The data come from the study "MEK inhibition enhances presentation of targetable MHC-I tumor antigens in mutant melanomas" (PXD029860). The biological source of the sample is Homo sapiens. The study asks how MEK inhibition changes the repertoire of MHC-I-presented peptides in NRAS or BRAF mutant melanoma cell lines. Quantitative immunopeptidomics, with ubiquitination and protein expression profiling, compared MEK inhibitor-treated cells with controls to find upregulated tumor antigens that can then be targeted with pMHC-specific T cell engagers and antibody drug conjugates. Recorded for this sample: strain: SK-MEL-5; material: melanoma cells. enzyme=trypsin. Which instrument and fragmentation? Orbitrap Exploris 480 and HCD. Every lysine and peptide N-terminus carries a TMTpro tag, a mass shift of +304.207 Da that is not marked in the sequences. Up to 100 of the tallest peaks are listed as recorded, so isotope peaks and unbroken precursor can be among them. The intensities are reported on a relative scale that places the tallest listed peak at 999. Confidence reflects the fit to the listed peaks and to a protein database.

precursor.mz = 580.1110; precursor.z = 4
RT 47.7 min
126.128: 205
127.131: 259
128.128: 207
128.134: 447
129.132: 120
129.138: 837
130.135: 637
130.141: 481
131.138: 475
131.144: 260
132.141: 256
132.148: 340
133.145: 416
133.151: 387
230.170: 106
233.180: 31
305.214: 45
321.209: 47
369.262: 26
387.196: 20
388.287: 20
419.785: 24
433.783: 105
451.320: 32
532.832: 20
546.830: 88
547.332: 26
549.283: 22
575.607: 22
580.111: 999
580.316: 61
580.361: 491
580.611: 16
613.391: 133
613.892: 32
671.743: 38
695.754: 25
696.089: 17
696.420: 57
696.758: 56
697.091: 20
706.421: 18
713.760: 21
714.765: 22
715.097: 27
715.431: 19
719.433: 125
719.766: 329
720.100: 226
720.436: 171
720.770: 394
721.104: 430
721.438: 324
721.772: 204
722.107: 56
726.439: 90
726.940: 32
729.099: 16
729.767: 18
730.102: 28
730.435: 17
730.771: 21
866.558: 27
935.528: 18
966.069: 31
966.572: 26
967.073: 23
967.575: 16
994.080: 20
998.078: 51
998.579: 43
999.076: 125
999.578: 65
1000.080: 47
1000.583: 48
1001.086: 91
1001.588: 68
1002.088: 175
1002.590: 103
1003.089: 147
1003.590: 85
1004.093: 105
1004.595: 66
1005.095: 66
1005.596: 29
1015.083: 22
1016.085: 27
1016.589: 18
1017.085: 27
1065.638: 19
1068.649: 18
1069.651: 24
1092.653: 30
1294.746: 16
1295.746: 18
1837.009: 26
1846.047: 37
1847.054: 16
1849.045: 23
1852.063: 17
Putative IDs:
1) KEPEPKGSTK (prob. 99%)
Modified residues: only the fixed ones | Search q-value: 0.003 | From protein: Flap endonuclease 1 (FEN1, P39748) | Position in protein: 356-365 | Protein's organism: Homo sapiens | Observed mass: 2316.415 Da
Fragment annotation: 126.13: reporter ion, 127.13: reporter ion, 128.13: reporter ion, 128.13: reporter ion, 129.13: reporter ion, 129.14: reporter ion, 130.14: reporter ion, 130.14: reporter ion, 131.14: reporter ion, 131.14: reporter ion, 132.14: reporter ion, 132.15: reporter ion, 133.15: reporter ion, 133.15: reporter ion, 305.21: intact tag, 369.26: b1^2, 433.78: b2^2, 451.32: y1, 546.83: b4^2, 547.33: b4^2 iso1, 575.61: precursor-H2O^4, 580.11: precursor^4, 580.36: precursor^4 iso1, 580.61: precursor^4 iso2, 613.39: y6^2, 613.89: y6^2 iso1, 696.42: y4, 726.44: y8^2, 726.94: y8^2 iso1, 866.56: b2, 1092.65: b4